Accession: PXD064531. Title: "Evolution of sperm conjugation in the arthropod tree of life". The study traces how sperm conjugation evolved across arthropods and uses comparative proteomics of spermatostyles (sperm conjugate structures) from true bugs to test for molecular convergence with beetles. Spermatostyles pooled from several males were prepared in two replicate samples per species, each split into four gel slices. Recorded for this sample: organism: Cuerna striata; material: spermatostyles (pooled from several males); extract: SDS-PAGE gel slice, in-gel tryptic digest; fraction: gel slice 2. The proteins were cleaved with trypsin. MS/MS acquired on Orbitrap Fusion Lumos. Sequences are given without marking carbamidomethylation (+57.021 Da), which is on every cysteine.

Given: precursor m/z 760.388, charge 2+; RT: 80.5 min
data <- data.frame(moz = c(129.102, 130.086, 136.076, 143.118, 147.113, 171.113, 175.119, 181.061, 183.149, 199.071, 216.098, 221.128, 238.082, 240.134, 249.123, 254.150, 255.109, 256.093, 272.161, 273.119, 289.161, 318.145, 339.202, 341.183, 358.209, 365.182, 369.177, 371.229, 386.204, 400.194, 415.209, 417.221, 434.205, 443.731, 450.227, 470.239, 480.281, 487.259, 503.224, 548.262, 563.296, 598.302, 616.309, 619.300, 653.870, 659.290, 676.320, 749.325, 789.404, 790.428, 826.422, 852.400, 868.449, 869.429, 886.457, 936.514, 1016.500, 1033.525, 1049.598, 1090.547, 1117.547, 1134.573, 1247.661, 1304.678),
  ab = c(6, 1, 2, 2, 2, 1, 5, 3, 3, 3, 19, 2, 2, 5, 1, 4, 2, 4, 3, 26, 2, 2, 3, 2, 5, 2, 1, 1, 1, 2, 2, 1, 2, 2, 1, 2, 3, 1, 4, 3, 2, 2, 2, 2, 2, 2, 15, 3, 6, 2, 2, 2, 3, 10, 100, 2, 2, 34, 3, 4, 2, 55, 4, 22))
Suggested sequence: SQGITFPIGAMQNR
Reliability: 0.99
Modifications: none
Elemental formula: C65H106N20O20S
Monoisotopic mass: 1518.7613 Da
Explained intensity: 83%
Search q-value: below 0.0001
Measured neutral mass: 1518.761 Da
Peak annotations:
175.12 → y(1)
289.16 → y(2)
417.22 → y(3)
548.26 → y(4)
619.30 → y(5)
676.32 → y(6)
789.40 → y(7)
886.46 → y(8)
443.73 → y(8)++
1033.53 → y(9)
1134.57 → y(10)
1247.66 → y(11)
1304.68 → y(12)
216.10 → b(2)
273.12 → b(3)
386.20 → b(4)
400.19 → y(3)-NH3
659.29 → y(6)-NH3
869.43 → y(8)-NH3
1016.50 → y(9)-NH3
1117.55 → y(10)-NH3
199.07 → b(2)-NH3
255.11 → b(3)-H2O
256.09 → b(3)-NH3
369.18 → b(4)-NH3
616.31 → b(6)-H2O
358.21 → a(4)
143.12 → internal GI-CO
171.11 → internal GI
221.13 → internal TF-CO
249.12 → internal TF
254.15 → internal GIT-H2O
272.16 → internal GIT
339.20 → internal PIGA
598.30 → internal PIGAMQ